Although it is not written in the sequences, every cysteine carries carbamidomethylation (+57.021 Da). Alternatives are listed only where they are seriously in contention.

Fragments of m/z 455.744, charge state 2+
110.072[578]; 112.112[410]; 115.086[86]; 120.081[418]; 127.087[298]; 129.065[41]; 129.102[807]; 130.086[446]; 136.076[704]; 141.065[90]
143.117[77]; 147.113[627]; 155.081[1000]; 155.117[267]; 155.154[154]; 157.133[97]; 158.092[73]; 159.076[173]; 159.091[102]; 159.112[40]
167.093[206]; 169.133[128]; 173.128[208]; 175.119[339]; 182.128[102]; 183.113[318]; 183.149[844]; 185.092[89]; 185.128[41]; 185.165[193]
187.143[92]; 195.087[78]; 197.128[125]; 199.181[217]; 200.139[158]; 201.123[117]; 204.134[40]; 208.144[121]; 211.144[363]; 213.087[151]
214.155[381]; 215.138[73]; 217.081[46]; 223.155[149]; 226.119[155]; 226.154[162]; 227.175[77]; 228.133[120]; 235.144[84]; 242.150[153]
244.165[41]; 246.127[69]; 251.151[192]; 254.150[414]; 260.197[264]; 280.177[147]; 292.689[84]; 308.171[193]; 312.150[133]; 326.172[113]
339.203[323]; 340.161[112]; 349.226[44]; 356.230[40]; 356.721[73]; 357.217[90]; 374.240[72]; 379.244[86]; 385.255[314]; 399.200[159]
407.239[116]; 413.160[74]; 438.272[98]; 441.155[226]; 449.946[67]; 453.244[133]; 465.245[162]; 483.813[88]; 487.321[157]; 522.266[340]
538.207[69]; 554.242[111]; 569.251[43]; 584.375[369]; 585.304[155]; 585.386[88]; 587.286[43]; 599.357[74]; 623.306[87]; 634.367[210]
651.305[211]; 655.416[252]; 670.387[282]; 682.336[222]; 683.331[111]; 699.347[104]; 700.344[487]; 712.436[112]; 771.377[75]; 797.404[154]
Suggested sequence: (+26)-IADMGHLK, tentative
Observed mass: 909.473 Da
Peak assignments:
* 147.113 = y1+ +K
* 260.197 = y2+ +L
* 700.344 = y6+
* 771.377 = y7+ +A
* 211.144 = b2+ +(+26)-IA
* 326.172 = b3+ +D
* 129.102 = y1-H2O+
* 130.086 = y1-NH3+
* 379.244 = y3-H2O+
* 682.336 = y6-H2O+
* 112.112 = a1+
* 183.149 = a2+
* 308.171 = GHL internal
* 441.155 = DMGH internal
* 110.072 = Imm-H

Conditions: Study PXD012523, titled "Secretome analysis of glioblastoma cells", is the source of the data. Sample species: Homo sapiens. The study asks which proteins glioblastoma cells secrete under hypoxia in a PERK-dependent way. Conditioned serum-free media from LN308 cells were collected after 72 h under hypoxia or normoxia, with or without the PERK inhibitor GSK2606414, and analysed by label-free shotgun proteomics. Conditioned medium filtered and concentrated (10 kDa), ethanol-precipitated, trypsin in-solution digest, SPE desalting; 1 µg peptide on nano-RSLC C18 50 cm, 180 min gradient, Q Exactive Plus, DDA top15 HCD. The sample: strain: LN308 glioblastoma cell line; material: conditioned medium (secretome); medium: serum-free DMEM; extract: ethanol-precipitated proteins, tryptic digest. Digestion of the proteins employed trypsin. Fragment ions were generated by HCD.